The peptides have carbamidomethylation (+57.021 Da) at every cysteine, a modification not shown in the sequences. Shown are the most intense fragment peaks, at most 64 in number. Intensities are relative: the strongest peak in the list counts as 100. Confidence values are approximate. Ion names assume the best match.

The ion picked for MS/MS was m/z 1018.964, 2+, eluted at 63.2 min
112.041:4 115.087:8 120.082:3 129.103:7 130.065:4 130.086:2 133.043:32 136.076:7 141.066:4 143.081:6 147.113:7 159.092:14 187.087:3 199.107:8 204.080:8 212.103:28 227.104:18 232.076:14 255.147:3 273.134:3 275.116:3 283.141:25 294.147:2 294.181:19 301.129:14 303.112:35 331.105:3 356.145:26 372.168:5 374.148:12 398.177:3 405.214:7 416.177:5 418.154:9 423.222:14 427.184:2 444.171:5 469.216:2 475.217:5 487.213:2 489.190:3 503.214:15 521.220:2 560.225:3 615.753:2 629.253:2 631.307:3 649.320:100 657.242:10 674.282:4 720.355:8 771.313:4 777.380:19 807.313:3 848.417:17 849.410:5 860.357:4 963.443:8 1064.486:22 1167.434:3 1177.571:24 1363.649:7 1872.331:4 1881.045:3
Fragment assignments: 147.113: y1, 294.181: y2, 423.222: y3, 649.320: y5, 720.355: y6, 777.380: y7, 848.417: y8, 963.443: y9, 1064.486: y10, 1177.571: y11, 1363.649: y12, 143.081: b2, 303.112: b3, 374.148: b4, 560.225: b5, 860.357: b7, 129.103: y1-H2O, 130.086: y1-NH3, 405.214: y3-H2O, 631.307: y5-H2O, 657.242: b6-NH3, 115.087: a2, 275.116: a3, 199.107: internal PE-CO, 204.080: internal AC-CO, 227.104: internal PE, 232.076: internal AC, 273.134: internal WN-CO, 301.129: internal WN, 356.145: internal PEE, 372.168: internal AWN, 418.154: internal CAW, 427.184: internal APEE, 489.190: internal ACAW, 503.214: internal PEEF, 120.082: immonium F, 133.043: immonium C(cam), 159.092: immonium W
Peptide matches:
- AACAWNWITDAGAPEEFK	confident
Modifications: only the fixed ones
Molecular formula: C92H129N23O28S
Cleavages seen: 15 of 17
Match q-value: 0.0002
Protein match: Lysine--tRNA ligase (lysK, S6A0Z2)
Position in protein: 418-435

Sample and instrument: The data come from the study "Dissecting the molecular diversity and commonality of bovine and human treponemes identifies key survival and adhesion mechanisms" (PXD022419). Conditions of this sample: organism: Treponema pedis; material: cell pellet. Peptides were generated by digestion with trypsin. The data come from Q Exactive.